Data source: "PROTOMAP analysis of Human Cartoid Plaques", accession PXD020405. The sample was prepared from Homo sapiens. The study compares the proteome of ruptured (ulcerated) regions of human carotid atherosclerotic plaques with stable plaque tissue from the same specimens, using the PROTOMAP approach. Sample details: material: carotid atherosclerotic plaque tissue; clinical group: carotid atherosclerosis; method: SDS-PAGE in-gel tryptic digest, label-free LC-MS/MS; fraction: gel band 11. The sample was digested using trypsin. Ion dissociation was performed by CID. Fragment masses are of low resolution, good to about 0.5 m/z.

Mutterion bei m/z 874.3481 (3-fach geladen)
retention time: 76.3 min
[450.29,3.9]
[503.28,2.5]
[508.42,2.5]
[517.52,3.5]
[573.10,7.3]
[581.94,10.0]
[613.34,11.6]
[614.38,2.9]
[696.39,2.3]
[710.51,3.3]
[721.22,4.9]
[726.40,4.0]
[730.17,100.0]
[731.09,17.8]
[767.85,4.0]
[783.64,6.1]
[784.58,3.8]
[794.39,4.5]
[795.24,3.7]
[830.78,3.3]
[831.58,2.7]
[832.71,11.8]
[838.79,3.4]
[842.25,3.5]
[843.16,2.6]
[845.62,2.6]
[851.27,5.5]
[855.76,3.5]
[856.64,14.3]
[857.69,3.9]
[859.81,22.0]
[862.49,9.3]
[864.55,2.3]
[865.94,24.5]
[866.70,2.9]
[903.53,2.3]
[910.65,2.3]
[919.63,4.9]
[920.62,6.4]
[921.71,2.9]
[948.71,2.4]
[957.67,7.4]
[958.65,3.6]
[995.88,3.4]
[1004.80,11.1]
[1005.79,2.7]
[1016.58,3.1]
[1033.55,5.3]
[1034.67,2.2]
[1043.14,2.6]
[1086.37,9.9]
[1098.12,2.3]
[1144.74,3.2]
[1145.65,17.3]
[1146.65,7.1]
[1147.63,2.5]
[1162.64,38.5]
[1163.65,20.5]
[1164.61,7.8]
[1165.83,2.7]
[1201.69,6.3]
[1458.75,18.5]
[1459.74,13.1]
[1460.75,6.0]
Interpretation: QRGESC(cam)SDLEPC(cam)DESSGLYC(cam)DR with an M+1 precursor (favoured); alternatively Q(deam)RGESC(cam)SDLEPC(cam)DESSGLYC(cam)DR (outside chance)
Protein: CCN family member 3 (CCN3, P48745)
Matched peaks, taking the likeliest candidate: y3 (450.29), y4 (613.34), y5 (726.40), y6 (783.64), y8 (957.67), y10 (1201.69), y12 (1458.75), y12 2+ (730.17), y13 2+ (794.39), y14 2+ (851.27), b8 (920.62), b9 (1033.55), b10 (1162.64), b10 2+ (581.94), b12 2+ (710.51), b14 2+ (832.71), b16 2+ (919.63), b18 2+ (1004.80), b19 2+ (1086.37), b8-NH3 (903.53), b9-NH3 (1016.58), b10-H2O (1144.74), b10-NH3 (1145.65), y4 isotope (614.38), y6 isotope (784.58), b8 isotope (921.71), y8 isotope (958.65), b9 isotope (1034.67), b10-NH3 isotope (1146.65), b10 isotope (1163.65), y12 isotope (1459.74)